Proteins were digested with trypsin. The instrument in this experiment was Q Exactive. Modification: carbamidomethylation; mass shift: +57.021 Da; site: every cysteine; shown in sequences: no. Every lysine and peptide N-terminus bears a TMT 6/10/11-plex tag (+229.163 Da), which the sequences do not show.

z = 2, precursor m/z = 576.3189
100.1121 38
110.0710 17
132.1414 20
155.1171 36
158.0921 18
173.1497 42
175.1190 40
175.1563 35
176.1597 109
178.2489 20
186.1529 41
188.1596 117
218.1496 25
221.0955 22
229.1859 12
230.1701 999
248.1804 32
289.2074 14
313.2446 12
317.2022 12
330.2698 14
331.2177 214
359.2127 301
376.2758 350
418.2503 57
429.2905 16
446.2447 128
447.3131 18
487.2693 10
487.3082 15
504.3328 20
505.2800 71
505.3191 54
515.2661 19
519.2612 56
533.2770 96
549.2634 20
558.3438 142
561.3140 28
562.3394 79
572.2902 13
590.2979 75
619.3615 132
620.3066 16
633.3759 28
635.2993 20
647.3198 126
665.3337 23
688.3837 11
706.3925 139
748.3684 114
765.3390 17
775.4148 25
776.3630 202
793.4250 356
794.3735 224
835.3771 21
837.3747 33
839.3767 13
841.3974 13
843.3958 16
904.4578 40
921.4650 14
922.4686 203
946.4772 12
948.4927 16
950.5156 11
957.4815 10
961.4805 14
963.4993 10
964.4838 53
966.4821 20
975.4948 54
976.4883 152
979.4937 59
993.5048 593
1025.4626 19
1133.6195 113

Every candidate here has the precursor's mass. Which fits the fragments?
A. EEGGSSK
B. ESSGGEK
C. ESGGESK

Option B. Ion matches (b and y): 4 for A, 12 for B and 6 for C.

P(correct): 99%
Identified fragments:
230.1701: whole tag
331.2177: a_1
359.2127: b_1
376.2758: y_1
418.2503: a_2
446.2447: b_2
487.3082: y_2-18
505.2800: a_3
505.3191: y_2
515.2661: b_3-18
533.2770: b_3
562.3394: y_3
572.2902: b_4-18
590.2979: b_4
619.3615: y_4
647.3198: b_5
688.3837: y_5-18
706.3925: y_5
748.3684: a_6
775.4148: y_6-18
776.3630: b_6
793.4250: y_6